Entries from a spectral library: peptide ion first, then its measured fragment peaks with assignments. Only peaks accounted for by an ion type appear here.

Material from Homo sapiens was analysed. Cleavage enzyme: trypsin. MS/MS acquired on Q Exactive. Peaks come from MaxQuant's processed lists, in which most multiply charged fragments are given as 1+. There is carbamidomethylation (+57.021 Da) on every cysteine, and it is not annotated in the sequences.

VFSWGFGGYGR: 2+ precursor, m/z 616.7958
112.09 [3%] imm R-NH3 / 115.05 [2%] int GG / 120.08 [94%] imm F / 129.11 [1%] imm R / 136.08 [7%] imm Y / 158.09 [5%] y1-NH3 / 159.09 [29%] imm W / 175.12 [11%] y1 /
205.10 [2%] int GF / 207.11 [2%] int FS-CO / 215.11 [3%] y2-NH3 / 219.15 [67%] a2 / 232.14 [3%] y2 / 235.11 [7%] int FS / 244.11 [3%] int WG / 246.12 [16%] int SW-CO /
247.14 [28%] b2 / 256.11 [3%] int SW-H2O / 274.12 [10%] int SW / 313.13 [1%] int SWG-H2O / 316.17 [6%] b3-H2O / 331.14 [5%] int SWG / 334.18 [8%] b3 / 378.18 [3%] y3-NH3 /
395.21 [2%] y3 / 435.20 [1%] y4-NH3 / 452.23 [5%] y4 / 492.22 [3%] y5-NH3 / 509.25 [29%] y5 / 639.29 [3%] y6-NH3 / 656.32 [21%] y6 / 696.31 [6%] y7-NH3 /
713.34 [96%] y7 / 882.38 [5%] y8-NH3 / 899.42 [41%] y8 / 968.43 [6%] y9-H2O / 986.45 [100%] y9 / 1133.51 [14%] y10
Estimated probability: 99%

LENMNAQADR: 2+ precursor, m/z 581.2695
101.07 [4%] imm Q / 102.06 [11%] imm E / 104.05 [5%] imm M / 112.09 [1%] imm R-NH3 / 158.09 [4%] y1-NH3 / 175.12 [45%] y1 / 186.09 [2%] int NA / 200.10 [1%] int AQ /
215.14 [64%] a2 / 218.10 [10%] int NM-CO / 226.08 [6%] int EN-H2O / 243.13 [42%] b2 / 244.09 [6%] int EN / 246.09 [10%] int NM / 290.15 [7%] y2 / 314.15 [2%] int NAQ /
317.13 [1%] int MNA / 344.16 [4%] y3-NH3 / 357.18 [23%] b3 / 360.13 [4%] int NMN / 361.18 [19%] y3 / 431.17 [1%] int NMNA / 471.23 [4%] y4-H2O / 472.22 [4%] y4-NH3 /
489.24 [24%] y4 / 560.28 [40%] y5 / 585.24 [2%] b5-NH3 / 657.29 [8%] y6-NH3 / 674.32 [65%] y6 / 788.33 [5%] y7-NH3 / 805.36 [40%] y7 / 902.38 [18%] y8-NH3 /
919.40 [100%] y8 / 1030.44 [4%] y9-H2O / 1031.42 [11%] y9-NH3 / 1048.45 [23%] y9
Estimated probability: 99%